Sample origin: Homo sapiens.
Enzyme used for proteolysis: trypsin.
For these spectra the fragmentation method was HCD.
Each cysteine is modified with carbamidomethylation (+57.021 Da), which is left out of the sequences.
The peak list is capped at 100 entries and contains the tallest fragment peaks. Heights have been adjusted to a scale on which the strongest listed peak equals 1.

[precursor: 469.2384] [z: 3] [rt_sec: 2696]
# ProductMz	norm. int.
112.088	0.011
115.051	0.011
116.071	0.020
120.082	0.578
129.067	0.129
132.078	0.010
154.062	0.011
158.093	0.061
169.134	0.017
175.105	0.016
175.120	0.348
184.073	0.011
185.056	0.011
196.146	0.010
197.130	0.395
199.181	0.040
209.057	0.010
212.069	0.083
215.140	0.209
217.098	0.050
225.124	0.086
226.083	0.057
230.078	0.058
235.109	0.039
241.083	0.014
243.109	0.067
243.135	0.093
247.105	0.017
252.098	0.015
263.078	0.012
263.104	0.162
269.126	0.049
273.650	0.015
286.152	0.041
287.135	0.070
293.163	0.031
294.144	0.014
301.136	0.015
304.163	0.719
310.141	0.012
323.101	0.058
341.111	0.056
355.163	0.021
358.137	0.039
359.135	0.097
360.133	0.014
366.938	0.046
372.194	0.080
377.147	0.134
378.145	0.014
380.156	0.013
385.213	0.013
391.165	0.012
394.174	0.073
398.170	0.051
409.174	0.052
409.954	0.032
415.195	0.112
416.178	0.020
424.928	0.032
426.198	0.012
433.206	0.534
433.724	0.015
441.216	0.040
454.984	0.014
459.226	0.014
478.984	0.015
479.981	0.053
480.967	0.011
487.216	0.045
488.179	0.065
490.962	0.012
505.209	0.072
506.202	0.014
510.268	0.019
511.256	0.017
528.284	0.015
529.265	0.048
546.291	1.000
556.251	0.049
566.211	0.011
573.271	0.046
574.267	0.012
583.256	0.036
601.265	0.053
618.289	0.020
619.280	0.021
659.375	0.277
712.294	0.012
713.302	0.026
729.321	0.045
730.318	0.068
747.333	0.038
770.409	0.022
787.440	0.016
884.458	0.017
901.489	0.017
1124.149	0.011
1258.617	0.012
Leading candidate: EIFDNQLLEER (confidence 0.99)
Molecular formula: C61H96N16O22
Calculated monoisotopic mass: 1404.6885 Da
Error: +3.5 ppm
Explained intensity: 70%
Protein match: PWWP domain-containing DNA repair factor 3A (PWWP3A, Q2TAK8)
Species: Homo sapiens
Order taken from the database: E1-I2, F3-N5
Assigned peaks: {"immonium R-NH3": 112.088, "immonium F": 120.082, "y1-NH3+": 158.093, "y1+": 175.120, "a2+": 215.140, "b2-H2O+": 225.124, "int. DN": 230.078, "int. FD-CO": 235.109, "int. NQ": 243.109, "b2+": 243.135, "int. FD": 263.104, "y4++": 273.650, "y2-H2O+": 286.152, "y2-NH3+": 287.135, "y2+": 304.163, "int. DNQ": 358.137, "b3-H2O+": 372.194, "int. FDN": 377.147, "y6-H2O++": 385.213, "y3-H2O+": 415.195, "y3-NH3+": 416.178, "y3+": 433.206, "b4-H2O+": 487.216, "int. FDNQ": 505.209, "y4-H2O+": 528.284, "y4-NH3+": 529.265, "y4+": 546.291, "b5-H2O+": 601.265, "b5+": 619.280, "y5+": 659.375, "b6-H2O+": 729.321, "b6+": 747.333, "y6-NH3+": 770.409, "y6+": 787.440, "y7-NH3+": 884.458}